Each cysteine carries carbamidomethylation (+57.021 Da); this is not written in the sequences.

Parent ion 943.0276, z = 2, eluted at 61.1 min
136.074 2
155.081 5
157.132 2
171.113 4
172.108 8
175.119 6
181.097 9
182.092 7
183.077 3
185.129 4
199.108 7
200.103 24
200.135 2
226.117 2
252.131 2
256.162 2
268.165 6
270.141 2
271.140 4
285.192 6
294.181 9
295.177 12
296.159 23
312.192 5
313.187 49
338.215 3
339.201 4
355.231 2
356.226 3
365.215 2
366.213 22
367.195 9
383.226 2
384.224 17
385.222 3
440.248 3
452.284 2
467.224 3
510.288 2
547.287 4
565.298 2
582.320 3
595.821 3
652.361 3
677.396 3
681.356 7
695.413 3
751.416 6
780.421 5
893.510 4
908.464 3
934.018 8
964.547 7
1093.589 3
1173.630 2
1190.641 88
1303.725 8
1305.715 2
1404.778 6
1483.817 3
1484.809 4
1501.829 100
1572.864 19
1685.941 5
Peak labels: 175.119 y_1 +R, 467.224 y_3 +YE, 681.356 y_5 +TL, 780.421 y_6 +V, 893.510 y_7 +L, 964.547 y_8 +A, 1093.589 y_9 +E, 1190.641 y_10 +P, 595.821 y_10++, 1303.725 y_11 +L, 652.361 y_11++, 1404.778 y_12 +T, 1501.829 y_13 +P, 751.416 y_13++, 1572.864 y_14 +A, 1685.941 y_15 +L, 200.103 b_2 +QA, 313.187 b_3 +L, 384.224 b_4 +A, 582.320 b_6 +PT, 695.413 b_7 +L, 1483.817 y_13-H2O, 1484.809 y_13-NH3, 182.092 b_2-H2O, 183.077 b_2-NH3, 295.177 b_3-H2O, 296.159 b_3-NH3, 366.213 b_4-H2O, 367.195 b_4-NH3, 565.298 b_6-NH3, 677.396 b_7-H2O, 172.108 a_2, 285.192 a_3, 934.018 precursor-H2O++, 157.132 internal AL-CO, 171.113 internal PT-CO, 181.097 internal PT-H2O, 185.129 internal AL, 199.108 internal PT, 294.181 internal PTL-H2O, 312.192 internal PTL, 383.226 internal LAPT, 510.288 internal PEALV, 136.074 immonium Y
Rank 1: QALAPTLPEALVTLYER
How sure: 0.99
Calculated monoisotopic mass: 1884.0357 Da
Precursor mass error: +2.6 ppm
Explained intensity: 90%
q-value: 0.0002
From protein: Uncharacterized protein (FRAAL2220, Q0RNL7)
Organism: Frankia alni

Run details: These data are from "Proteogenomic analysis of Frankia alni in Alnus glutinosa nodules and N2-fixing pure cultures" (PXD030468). Organism(s): Frankia alni. Sample details: strain: ACN14a. The sample was digested using trypsin. Measured on Q Exactive HF.